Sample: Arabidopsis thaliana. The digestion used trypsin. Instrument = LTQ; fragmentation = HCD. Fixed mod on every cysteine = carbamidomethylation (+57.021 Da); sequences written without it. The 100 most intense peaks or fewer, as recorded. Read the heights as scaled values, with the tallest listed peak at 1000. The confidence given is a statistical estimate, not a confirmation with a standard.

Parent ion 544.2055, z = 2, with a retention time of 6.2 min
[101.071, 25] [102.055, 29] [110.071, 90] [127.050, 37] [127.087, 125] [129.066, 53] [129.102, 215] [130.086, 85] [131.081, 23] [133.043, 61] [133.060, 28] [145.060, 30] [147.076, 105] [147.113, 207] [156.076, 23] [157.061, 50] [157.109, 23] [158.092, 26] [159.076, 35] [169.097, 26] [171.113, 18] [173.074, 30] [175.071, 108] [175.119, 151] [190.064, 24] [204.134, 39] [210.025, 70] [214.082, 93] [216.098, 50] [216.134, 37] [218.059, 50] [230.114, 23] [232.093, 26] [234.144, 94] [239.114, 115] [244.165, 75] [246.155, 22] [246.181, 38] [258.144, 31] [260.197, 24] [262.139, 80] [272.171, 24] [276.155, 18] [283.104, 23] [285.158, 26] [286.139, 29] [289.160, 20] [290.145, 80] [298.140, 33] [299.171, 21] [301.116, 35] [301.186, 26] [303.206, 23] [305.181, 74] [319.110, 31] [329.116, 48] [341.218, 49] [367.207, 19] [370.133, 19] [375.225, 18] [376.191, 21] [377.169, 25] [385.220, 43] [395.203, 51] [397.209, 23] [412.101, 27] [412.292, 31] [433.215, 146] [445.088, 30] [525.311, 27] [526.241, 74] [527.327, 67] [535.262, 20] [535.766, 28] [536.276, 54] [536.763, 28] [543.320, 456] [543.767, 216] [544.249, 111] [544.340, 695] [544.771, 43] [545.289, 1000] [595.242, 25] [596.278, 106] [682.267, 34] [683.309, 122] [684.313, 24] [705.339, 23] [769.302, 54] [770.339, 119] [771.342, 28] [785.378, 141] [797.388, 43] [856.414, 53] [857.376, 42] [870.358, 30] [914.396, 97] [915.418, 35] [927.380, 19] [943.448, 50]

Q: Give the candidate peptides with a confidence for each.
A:
1) CGTSSSMDDK (secure)

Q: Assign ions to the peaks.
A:
129.102	y1-H2O
130.086	y1-NH3
133.043	a1
147.113	y1
190.064	a2
218.059	b2
262.139	y2
319.110	b3
377.169	y3
595.242	y5
682.267	y6
769.302	y7
870.358	y8
927.380	y9

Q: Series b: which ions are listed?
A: b2 and b3.

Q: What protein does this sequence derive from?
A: Homocysteine S-methyltransferase 2 (HMT-2, Q9M1W4), residues 113 to 122; it is shared, with other genes numbering 3.

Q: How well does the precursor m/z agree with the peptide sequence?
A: Taking 544.2052 as the calculated m/z, the error equals +0.6 ppm.